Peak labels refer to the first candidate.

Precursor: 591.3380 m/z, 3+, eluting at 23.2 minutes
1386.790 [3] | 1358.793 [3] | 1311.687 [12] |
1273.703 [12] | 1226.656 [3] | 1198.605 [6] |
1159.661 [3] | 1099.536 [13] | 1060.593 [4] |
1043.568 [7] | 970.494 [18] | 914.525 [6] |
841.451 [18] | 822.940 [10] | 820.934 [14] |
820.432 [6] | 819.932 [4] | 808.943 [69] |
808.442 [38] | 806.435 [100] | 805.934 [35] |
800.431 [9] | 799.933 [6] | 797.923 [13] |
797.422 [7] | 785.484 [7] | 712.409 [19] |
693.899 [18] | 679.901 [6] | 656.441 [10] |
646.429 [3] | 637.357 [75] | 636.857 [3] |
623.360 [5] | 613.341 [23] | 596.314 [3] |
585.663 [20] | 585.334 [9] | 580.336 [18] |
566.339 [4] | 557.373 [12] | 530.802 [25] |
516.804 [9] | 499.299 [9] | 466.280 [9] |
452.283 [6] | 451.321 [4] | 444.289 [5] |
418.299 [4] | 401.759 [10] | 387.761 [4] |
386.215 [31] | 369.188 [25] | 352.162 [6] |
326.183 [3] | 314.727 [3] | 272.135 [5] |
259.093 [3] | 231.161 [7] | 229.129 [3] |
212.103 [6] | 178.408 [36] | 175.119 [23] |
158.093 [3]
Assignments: b8^2 637.357 | y3 386.215 | y3-NH3 369.188 | b6^2 530.802 | y5 613.341 | y1 175.119 | precursor-NH3^3 585.663 | y6 712.409 | y8 970.494 | b9^2 693.899 | y7 841.451 | b7^2 580.336 | y9 1099.536 | b2-NH3 557.373 | y11 1311.687 | b8 1273.703 | b3-NH3 656.441 | b4^2 401.759 | precursor-H2O^3 585.334 | y4 499.299 | b5^2 466.280 | b4-NH3 785.484 | b1^2 231.161 | b6-NH3 1043.568 | y10 1198.605 | b5-NH3 914.525 | PN internal 212.103 | y2-NH3 272.135 | b6 1060.593 | y5-NH3 596.314 | b9 1386.790 | EE internal 259.093 | b7 1159.661 | a9 1358.793 | y1-NH3 158.093
Rank 1: [+304.2071]-RLVEEEVNIPNR
Probability: 0.99
Close rivals: none found
Elemental formula: C70[13C]7H131N21[15N]2O24 | Explained intensity: 53% | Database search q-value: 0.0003 | Protein match: Methionine adenosyltransferase 2 subunit beta (MAT2B, Q9NZL9) | Species: Homo sapiens | Neutral mass: 1770.992 Da | Specificity: one end was not made by the enzyme | Order taken from the database: P10-N11

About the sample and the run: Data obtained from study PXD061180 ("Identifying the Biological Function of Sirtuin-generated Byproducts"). The sample comes from Homo sapiens. Recorded for this sample: strain: HCT116; material: cell lysate; extract: soluble fraction after 48-58 °C heat gradient; multiplexed treatments: water control, O-acetyl-ADP-ribose, ADP-ribose, nicotinamide, NAD, AMP (1 mM each). The proteins underwent trypsin digestion. Mass spectrometer: Orbitrap Fusion Lumos. Fragmentation method: HCD.